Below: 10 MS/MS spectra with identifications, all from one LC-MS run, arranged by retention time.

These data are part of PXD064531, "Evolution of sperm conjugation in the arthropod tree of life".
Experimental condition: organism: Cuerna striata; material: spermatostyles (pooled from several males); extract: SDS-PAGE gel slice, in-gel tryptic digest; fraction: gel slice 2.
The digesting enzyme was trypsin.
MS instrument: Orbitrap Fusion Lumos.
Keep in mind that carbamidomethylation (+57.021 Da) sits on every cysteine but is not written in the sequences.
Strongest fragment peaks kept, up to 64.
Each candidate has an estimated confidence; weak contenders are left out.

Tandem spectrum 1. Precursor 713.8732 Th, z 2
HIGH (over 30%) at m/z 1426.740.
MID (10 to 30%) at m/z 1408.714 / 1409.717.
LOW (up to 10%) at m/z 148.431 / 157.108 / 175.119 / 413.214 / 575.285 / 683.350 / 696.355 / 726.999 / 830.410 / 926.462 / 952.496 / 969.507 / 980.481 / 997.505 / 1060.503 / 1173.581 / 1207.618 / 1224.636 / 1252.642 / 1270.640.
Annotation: precursor at 1426.740, y13 at 1270.640, b10 at 997.505, a10 at 969.507, y1 at 175.119, y9 at 830.410, y11 at 1060.503, y4-NH3 at 413.214, b13 at 1252.642, a13 at 1224.636, y1-H2O at 157.108, b10-NH3 at 980.481, b9 at 926.462, y12 at 1173.581
Candidates, best first:
* RPLTEGQSGAPASR (0.90)
Monoisotopic mass: 1425.7324 Da
Error: -0.4 ppm
Intensity explained: 73%

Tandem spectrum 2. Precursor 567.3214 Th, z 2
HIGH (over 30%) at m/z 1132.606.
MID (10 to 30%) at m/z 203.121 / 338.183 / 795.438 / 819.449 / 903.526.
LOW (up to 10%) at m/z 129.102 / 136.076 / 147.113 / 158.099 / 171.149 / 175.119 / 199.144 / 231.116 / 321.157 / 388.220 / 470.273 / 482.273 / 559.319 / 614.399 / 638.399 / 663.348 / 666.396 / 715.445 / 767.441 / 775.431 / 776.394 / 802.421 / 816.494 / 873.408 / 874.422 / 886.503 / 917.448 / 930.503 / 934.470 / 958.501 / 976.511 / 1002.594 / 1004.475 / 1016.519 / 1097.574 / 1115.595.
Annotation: y8 at 903.526, a2 at 203.121, y7 at 816.494, y6 at 715.445, y9 at 1002.594, b2 at 231.116, y5 at 614.399, y1-H2O at 129.102, y1 at 147.113, y8-NH3 at 886.503
Candidates, best first:
* MVSTTIRPTK (0.99)
Monoisotopic mass: 1132.6274 Da
Error: +0.7 ppm
Intensity explained: 22%

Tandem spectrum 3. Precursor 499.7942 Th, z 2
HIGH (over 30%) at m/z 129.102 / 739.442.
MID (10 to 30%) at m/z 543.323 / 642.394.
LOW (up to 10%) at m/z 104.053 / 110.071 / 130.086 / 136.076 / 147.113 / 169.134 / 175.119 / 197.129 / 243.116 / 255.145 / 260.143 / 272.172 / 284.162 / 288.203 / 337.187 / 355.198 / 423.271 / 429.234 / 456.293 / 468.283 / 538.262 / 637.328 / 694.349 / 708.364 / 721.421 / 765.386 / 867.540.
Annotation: y7 at 739.442, y5 at 543.323, y6 at 642.394, int PV-CO at 169.134, int PV at 197.129, y1 at 175.119, int PVSA at 355.198, y2 at 272.172, y2-NH3 at 255.145, b2 at 260.143, y8 at 867.540, y4 at 456.293, int PVSAI at 468.283, imm M at 104.053, int PVS at 284.162, b2-NH3 at 243.116
Candidates, best first:
* MKPVSAIPR (0.99)
Monoisotopic mass: 997.5743 Da
Error: -0.4 ppm
Intensity explained: 77%

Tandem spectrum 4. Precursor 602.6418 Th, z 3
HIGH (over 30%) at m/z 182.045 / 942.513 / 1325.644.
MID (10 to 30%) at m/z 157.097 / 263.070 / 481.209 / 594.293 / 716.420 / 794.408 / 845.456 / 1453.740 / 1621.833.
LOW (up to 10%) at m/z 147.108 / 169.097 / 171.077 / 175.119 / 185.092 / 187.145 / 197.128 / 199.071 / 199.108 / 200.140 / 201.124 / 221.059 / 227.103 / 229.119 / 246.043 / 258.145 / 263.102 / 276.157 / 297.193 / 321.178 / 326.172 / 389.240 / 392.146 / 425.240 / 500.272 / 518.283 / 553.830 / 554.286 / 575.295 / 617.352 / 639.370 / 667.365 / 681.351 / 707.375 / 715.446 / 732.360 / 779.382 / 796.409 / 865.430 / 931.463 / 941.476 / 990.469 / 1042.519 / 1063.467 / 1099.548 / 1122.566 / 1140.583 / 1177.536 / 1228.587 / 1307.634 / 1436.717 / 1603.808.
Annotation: y12 at 1325.644, a2 at 157.097, y15 at 1621.833, y7 at 794.408, y5 at 594.293, y4 at 481.209, y13 at 1453.740, b7 at 707.375, b2 at 185.092, b11 at 1099.548, y12-H2O at 1307.634, y8 at 941.476, y3 at 321.178, y15-H2O at 1603.808, int PAK at 297.193, y11 at 1228.587, y13-NH3 at 1436.717, y9 at 1042.519
Candidates, best first:
* SPPAKPEGTFSLICSSK (0.99)
Monoisotopic mass: 1804.9029 Da
Error: +0.4 ppm
Intensity explained: 37%
Likely interfering peptide: DM[Oxidation]PEVVELEK [z=2] - b2 at 263.070, y2 at 276.157, y3 at 389.240, y4 at 518.283, y5 at 617.352, y6 at 716.420, y8 at 942.513

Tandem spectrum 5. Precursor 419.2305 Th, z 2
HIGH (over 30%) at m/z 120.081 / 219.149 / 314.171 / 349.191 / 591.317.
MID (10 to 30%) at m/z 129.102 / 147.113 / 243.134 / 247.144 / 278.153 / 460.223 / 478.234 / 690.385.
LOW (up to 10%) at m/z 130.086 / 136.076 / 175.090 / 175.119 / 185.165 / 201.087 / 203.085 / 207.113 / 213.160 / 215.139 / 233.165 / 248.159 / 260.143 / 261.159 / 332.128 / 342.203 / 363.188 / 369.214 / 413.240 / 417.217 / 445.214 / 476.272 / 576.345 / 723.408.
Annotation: imm F at 120.081, a2 at 219.149, y5 at 591.317, int IEA at 314.171, y3 at 349.191, y2 at 278.153, y4 at 478.234, int IE at 243.134, y1 at 147.113, y6 at 690.385, y1-H2O at 129.102, y4-H2O at 460.223, b2 at 247.144, int VI-CO at 185.165, y1-NH3 at 130.086, int VIEA at 413.240, int IE-CO at 215.139, int VIE at 342.203, int EA at 201.087, int VI at 213.160, y2-H2O at 260.143, int AM-CO at 175.090, int IEAM at 445.214, int EAM at 332.128, int AM at 203.085
Candidates, best first:
* FVIEAMK (0.99)
Monoisotopic mass: 836.4466 Da
Error: -0.2 ppm
Intensity explained: 95%

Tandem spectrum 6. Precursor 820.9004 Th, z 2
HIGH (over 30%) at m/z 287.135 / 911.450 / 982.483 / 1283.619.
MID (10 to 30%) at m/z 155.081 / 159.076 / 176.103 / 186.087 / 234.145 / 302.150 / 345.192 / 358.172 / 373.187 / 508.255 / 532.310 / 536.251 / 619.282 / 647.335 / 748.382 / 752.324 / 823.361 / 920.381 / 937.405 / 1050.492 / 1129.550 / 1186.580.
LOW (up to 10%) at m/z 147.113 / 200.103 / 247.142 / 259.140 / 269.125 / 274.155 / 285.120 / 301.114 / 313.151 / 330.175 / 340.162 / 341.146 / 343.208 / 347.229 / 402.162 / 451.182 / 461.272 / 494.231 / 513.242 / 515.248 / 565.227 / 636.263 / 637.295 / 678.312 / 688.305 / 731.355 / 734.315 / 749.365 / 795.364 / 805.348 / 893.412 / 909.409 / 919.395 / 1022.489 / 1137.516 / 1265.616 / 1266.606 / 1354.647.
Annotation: y12 at 1283.619, b3 at 287.135, y8 at 911.450, y9 at 982.483, y7 at 748.382, y11 at 1186.580, int PGF at 302.150, int APGF at 373.187, y5 at 532.310, b4 at 358.172, y2 at 234.145, int PG at 155.081, b2 at 159.076, y6 at 647.335, y10 at 1129.550, int GQ at 186.087, int PGFAY at 536.251, y4 at 461.272, y3 at 347.229, a3 at 259.140, y12-NH3 at 1266.606, int TDAN at 402.162, int PGFAYT at 637.295, int QA at 200.103, y12-H2O at 1265.616, b3-H2O at 269.125, b4-H2O at 340.162, b9 at 893.412, int AYTD at 451.182, int DAN at 301.114, y1 at 147.113, b4-NH3 at 341.146, a4 at 330.175, b6-H2O at 494.231, y7-NH3 at 731.355
Candidates, best first:
* TGQAPGFAYTDANISK (0.99)
Monoisotopic mass: 1639.7842 Da
Error: +1.2 ppm
Intensity explained: 70%

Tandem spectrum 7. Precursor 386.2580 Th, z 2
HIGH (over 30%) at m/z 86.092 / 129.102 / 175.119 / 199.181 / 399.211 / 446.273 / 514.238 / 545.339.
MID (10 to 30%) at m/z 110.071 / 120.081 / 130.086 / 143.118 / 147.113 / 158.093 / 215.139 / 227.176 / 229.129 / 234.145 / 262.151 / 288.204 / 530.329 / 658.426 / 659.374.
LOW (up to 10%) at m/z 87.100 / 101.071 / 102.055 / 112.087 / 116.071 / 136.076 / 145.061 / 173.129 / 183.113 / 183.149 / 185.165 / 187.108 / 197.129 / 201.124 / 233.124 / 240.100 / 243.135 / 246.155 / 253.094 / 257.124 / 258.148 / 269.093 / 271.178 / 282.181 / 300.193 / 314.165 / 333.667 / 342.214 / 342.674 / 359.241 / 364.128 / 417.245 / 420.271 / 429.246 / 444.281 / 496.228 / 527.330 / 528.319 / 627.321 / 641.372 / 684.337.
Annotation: y5 at 545.339, a2 at 199.181, y4 at 446.273, y1 at 175.119, y6 at 658.426, b2 at 227.176, y1-NH3 at 158.093, y2-NH3 at 229.129, y3 at 359.241, int LVS-H2O at 282.181, y3-NH3 at 342.214, y5-H2O at 527.330, imm R-NH3 at 112.087, y5-NH3 at 528.319, y4-NH3 at 429.246, y2 at 246.155, int LVS at 300.193
Candidates, best first:
* LLVSLAR (0.99)
Monoisotopic mass: 770.5014 Da
Error: +0.0 ppm
Intensity explained: 41%

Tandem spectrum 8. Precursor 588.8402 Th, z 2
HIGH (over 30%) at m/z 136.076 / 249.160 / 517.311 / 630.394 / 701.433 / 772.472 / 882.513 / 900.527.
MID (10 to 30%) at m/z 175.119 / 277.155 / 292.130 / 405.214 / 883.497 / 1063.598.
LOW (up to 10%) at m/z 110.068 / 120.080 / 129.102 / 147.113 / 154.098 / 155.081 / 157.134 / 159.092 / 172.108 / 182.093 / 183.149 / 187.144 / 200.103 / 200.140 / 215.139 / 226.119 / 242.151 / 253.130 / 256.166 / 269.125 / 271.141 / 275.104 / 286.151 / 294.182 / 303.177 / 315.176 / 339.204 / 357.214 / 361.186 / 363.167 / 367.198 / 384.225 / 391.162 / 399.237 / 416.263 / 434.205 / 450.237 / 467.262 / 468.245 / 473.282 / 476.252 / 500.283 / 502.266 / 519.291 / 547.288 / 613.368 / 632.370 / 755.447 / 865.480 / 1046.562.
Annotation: y7 at 772.472, y8 at 900.527, y6 at 701.433, y8-H2O at 882.513, a2 at 249.160, y4 at 517.311, y5 at 630.394, imm Y at 136.076, y8-NH3 at 883.497, b2 at 277.155, int YQ at 292.130, y9 at 1063.598, b3 at 405.214, y1 at 175.119, y3 at 416.263, y2 at 303.177, int QA at 200.103, y2-NH3 at 286.151, int YQA at 363.167, y4-NH3 at 500.283, b4 at 476.252, int QAA at 271.141, int QA-CO at 172.108, y3-NH3 at 399.237, b5 at 547.288, int IT at 215.139, int YQAA at 434.205, int QAAI at 384.225, y9-NH3 at 1046.562, int AAI at 256.166, y7-NH3 at 755.447, a5 at 519.291, int AAIT at 357.214, int LQ at 242.151, int IT-CO at 187.144, y5-NH3 at 613.368
Candidates, best first:
* LYQAAITLQR (0.99)
Monoisotopic mass: 1175.6663 Da
Error: -0.3 ppm
Intensity explained: 92%

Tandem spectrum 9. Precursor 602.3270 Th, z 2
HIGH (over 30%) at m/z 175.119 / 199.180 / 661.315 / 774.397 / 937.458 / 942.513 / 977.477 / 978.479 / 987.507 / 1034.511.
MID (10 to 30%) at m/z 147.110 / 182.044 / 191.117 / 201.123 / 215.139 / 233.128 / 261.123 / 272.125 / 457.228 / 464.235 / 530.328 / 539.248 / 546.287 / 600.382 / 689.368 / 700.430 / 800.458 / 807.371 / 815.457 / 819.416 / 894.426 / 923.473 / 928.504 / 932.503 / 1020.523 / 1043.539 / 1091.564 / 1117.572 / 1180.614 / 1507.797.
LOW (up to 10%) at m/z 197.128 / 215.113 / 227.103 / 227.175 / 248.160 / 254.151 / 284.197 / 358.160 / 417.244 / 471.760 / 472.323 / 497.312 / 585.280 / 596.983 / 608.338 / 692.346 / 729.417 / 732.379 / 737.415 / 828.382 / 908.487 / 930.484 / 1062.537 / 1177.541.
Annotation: a2 at 199.180, y9 at 977.477, y7 at 807.371, y4 at 464.235, b3 at 284.197, b2 at 227.175, y2 at 248.160, y6 at 692.346
Candidates, best first:
* IIGIDDITDTK (0.90)
Monoisotopic mass: 1202.6394 Da
Error: +0.0 ppm
Intensity explained: 11%

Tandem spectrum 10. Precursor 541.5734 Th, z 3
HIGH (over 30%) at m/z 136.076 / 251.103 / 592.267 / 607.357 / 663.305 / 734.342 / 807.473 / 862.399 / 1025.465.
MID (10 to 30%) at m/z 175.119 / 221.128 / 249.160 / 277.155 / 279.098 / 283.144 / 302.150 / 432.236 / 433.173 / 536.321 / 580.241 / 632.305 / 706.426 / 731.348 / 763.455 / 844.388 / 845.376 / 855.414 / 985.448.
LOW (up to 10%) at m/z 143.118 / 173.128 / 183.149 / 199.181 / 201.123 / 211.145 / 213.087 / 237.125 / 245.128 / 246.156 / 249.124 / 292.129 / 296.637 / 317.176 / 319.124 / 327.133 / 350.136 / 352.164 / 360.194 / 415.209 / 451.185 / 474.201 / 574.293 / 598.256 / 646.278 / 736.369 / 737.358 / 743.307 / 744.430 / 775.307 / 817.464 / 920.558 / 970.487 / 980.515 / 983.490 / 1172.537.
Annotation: y6 at 734.342, a2 at 251.103, y5 at 663.305, imm Y at 136.076, y4 at 592.267, y7 at 862.399, y8 at 1025.465, y3 at 432.236, b2 at 279.098, y7-NH3 at 845.376, b4-H2O at 433.173, b5-H2O at 580.241, y1 at 175.119, int TF-CO at 221.128, b3 at 350.136, int YQ at 292.129, b4 at 451.185, y2 at 246.156, b5 at 598.256, int TF at 249.124, y5-NH3 at 646.278, y4(2+) at 296.637, y3-NH3 at 415.209, y9 at 1172.537, b6-H2O at 743.307
Candidates, best first:
* DYATFYQAACWAR (0.99)
Monoisotopic mass: 1621.6984 Da
Error: +0.0 ppm
Intensity explained: 60%
Likely interfering peptide: YLTVATIFR [z=2] - b2 at 277.155, y4 at 536.321, y5 at 607.357, y6 at 706.426, y7 at 807.473, y8 at 920.558